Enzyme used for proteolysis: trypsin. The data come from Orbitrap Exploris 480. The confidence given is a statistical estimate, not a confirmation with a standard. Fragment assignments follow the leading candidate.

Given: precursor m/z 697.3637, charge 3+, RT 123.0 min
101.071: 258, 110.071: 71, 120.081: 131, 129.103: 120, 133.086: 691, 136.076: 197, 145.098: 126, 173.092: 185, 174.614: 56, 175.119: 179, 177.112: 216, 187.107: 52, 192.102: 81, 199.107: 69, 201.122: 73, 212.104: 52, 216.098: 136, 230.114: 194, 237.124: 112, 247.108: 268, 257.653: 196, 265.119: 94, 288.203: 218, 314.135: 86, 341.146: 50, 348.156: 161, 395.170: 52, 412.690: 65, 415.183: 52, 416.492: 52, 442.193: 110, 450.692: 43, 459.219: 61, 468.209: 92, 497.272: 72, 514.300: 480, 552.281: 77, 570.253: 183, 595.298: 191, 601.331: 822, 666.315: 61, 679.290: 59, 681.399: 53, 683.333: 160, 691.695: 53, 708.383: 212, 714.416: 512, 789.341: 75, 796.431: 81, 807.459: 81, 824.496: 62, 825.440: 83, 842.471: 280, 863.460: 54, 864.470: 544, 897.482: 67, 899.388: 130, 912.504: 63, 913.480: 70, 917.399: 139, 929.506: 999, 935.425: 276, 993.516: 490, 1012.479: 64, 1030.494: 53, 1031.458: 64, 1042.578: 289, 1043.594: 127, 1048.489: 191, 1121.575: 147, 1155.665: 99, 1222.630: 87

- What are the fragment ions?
  175.119 y1 +R; 288.203 y2 +L; 514.300 y4 +PE; 257.653 y4^2; 601.331 y5 +S; 714.416 y6 +L; 842.471 y7 +Q; 929.506 y8 +S; 1042.578 y9 +I; 1155.665 y10 +L; 913.480 y16^2; 265.119 b2 +YT; 679.290 b6; 935.425 b8 +QQ; 1048.489 b9 +L; 497.272 y4-NH3; 825.440 y7-NH3; 247.108 b2-H2O; 348.156 b3-H2O; 789.341 b7-H2O; 917.399 b8-H2O; 1030.494 b9-H2O; 1031.458 b9-NH3; 237.124 a2; 691.695 precursor-NH3^3; 199.107 internal-TP; 201.122 internal-IS; 216.098 internal-SQ; 314.135 internal-PTD; 415.183 internal-TPTD; 442.193 internal-PTDQ; 570.253 internal-PTDQQ; 683.333 internal-PTDQQL; 101.071 Imm-Q; 136.076 Imm-Y

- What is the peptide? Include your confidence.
  #1 YTTPTDQQLISQLSPELR (99%)

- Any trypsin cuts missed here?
  None were missed.

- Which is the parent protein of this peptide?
  Assembly factor CBP4 (CBP4, P37267), residues 29 to 46.

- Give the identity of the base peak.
  At m/z 929.506: y8, corresponding to the last 8 residues (SQLSPELR), charge 1+.

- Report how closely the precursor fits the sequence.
  The m/z should be 697.3637 in theory, so the error is +0.1 ppm.